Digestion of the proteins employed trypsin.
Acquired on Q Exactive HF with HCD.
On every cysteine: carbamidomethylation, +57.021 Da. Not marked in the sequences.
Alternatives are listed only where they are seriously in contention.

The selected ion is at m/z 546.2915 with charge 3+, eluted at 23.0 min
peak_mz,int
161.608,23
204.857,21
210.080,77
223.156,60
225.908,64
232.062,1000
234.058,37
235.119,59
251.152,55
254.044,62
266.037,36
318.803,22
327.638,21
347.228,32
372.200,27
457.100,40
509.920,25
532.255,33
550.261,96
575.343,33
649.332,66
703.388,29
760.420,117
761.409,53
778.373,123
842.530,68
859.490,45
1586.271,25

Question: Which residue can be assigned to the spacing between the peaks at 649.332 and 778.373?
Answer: Peak-to-peak difference 129.041; matches glutamate (E), residue mass 129.043.

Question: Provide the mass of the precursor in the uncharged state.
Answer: The neutral mass is 1635.853 Da, from (m/z − 1.00728) × 3.

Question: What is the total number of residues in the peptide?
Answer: It contains 15 residues.

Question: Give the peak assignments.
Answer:
b_2+ 235.119
y_3+ 347.228
y_7-NH3++ 372.200
b_5-H2O+ 532.255
b_5+ 550.261
y_5+ 575.343
b_6+ 649.332
y_7+ 760.420
b_7+ 778.373
y_8+ 859.490

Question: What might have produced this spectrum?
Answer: HPSEVVEVGQEVTVK
Match probability: 0.99
Not ruled out: none found

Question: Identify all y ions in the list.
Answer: y3, y5, y7 and y8.

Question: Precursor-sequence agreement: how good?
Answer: Computed m/z 546.2895, giving +3.6 ppm error.

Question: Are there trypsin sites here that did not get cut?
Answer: No, none.

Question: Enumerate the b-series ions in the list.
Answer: b2, b5, b6 and b7.